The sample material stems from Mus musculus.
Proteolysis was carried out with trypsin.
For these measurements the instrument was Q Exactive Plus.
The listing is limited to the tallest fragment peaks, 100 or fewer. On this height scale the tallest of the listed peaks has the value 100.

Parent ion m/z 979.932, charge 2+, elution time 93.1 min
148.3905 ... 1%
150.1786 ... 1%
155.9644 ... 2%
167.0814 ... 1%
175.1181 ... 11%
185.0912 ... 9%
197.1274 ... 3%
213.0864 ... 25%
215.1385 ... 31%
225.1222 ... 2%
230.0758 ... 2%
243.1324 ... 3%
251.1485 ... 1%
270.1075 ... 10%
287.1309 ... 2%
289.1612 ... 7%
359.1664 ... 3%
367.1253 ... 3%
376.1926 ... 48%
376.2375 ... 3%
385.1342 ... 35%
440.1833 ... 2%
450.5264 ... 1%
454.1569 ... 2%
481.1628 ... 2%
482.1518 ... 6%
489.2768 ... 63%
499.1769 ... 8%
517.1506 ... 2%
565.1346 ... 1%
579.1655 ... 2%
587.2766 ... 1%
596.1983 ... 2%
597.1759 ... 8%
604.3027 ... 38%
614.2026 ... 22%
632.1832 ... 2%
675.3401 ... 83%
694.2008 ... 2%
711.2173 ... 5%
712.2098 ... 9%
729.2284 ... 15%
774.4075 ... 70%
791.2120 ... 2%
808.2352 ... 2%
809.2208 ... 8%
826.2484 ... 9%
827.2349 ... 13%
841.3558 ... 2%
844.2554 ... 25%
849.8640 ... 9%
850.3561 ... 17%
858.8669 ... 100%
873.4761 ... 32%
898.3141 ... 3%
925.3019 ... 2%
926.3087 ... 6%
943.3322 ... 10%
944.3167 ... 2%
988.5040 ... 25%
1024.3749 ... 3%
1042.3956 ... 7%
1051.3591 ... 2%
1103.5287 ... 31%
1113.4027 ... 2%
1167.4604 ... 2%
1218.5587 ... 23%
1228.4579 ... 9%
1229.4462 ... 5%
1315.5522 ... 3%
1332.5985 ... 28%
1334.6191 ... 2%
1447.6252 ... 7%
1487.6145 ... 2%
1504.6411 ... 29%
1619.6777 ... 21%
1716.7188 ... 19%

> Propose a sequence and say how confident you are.
ELPDGDNDDDVVADISNR [confident]

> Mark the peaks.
{"175.1181": "y1 +R", "289.1612": "y2 +N", "376.1926": "y3 +S", "489.2768": "y4 +I", "604.3027": "y5 +D", "675.3401": "y6 +A", "774.4075": "y7 +V", "873.4761": "y8 +V", "988.5040": "y9 +D", "1103.5287": "y10 +D", "1218.5587": "y11 +D", "1332.5985": "y12 +N", "1447.6252": "y13 +D", "1504.6411": "y14 +G", "1619.6777": "y15 +D", "1716.7188": "y16 +P", "858.8669": "y16++", "243.1324": "b2 +EL", "359.1664": "y3-NH3", "587.2766": "y5-NH3", "1487.6145": "y14-NH3", "849.8640": "y16-H2O++", "850.3561": "y16-NH3++", "225.1222": "b2-H2O", "215.1385": "a2", "185.0912": "PD-CO internal", "213.0864": "PD internal", "230.0758": "DN internal", "270.1075": "PDG internal", "385.1342": "PDGD internal", "499.1769": "PDGDN internal", "614.2026": "PDGDND internal"}

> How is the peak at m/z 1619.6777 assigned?
The peak at m/z 1619.6777 belongs to y15, i.e. the last 15 residues (DGDNDDDVVADISNR), charge 1+.

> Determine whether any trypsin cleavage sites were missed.
Zero.

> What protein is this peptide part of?
Scinderin (Scin, Q60604), residues 229 to 246.

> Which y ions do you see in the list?
y1, y2, y3, y4, y5, y6, y7, y8, y9, y10, y11, y12, y13, y14, y15 and y16.